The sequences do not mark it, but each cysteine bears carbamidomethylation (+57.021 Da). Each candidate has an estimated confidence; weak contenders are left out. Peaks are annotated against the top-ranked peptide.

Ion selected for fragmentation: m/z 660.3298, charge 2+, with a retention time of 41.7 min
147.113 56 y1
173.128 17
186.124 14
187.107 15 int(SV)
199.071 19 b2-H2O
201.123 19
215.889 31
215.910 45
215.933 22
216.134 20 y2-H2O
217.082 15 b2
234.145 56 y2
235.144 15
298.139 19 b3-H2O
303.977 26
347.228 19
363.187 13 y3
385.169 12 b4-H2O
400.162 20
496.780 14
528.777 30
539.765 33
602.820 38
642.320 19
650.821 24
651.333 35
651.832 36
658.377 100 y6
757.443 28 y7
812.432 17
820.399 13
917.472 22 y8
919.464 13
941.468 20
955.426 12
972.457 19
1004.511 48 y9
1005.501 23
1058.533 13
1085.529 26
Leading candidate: ESVSCVPVVESK, confident, 99%
Modifications: only the fixed ones
Chemical formula: C55H94N14O21S
Theoretical neutral mass: 1318.6439 Da
Precursor error: +0.9 ppm
Explained intensity: 41%
Backbone bonds with an ion: 8 of 11

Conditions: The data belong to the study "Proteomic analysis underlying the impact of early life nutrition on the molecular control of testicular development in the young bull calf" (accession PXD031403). The sample originates from Bos taurus. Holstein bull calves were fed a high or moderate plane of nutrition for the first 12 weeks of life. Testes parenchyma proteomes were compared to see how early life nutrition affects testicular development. The sample: material: testes parenchyma. Proteolysis: trypsin. Mass spectrometer: Q Exactive. Fragmentation method: HCD.